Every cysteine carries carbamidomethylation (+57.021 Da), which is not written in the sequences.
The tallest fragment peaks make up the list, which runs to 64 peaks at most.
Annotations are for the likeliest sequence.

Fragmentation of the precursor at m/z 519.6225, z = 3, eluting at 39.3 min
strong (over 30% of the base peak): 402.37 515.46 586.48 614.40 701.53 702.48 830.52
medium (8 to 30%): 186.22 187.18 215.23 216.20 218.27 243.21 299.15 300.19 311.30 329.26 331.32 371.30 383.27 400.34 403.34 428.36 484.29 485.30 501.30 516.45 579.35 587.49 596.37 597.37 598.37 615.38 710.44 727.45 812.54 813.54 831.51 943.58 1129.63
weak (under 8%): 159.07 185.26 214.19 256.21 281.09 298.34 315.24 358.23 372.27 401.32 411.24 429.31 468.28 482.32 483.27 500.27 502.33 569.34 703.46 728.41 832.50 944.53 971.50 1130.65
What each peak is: 218.27 y2 | 331.32 y3 | 402.37 y4 | 515.46 y5 | 586.48 y6 | 701.53 y7 | 830.52 y8 | 943.58 y9 | 1129.63 y11 | 215.23 b2 | 329.26 b3 | 428.36 b4 | 614.40 b6 | 727.45 b7 | 971.50 b9 | 812.54 y8-H2O | 311.30 b3-H2O | 411.24 b4-NH3 | 468.28 b5-NH3 | 596.37 b6-H2O | 597.37 b6-NH3 | 710.44 b7-NH3 | 187.18 a2 | 400.34 a4 | 403.34 y4 iso1 | 516.45 y5 iso1 | 587.49 y6 iso1 | 598.37 b6-NH3 iso1 | 615.38 b6 iso1 | 702.48 y7 iso1 | 728.41 b7 iso1 | 813.54 y8-H2O iso1 | 831.51 y8 iso1 | 944.53 y9 iso1 | 1130.65 y11 iso1
Match: ITNVGELEDALALAK [99%]
Molecular formula: C68H117N17O24
Calculated monoisotopic mass: 1555.8457 Da
Error: -0.0 ppm
Cleavages seen: 11 of 14
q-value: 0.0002
Measured neutral mass: 1555.846 Da

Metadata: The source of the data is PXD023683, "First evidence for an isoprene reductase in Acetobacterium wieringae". Proteolytic enzyme: trypsin. Data were collected with HCD fragmentation on Orbitrap Fusion Lumos. Fragment masses are of low resolution, good to about 0.5 m/z.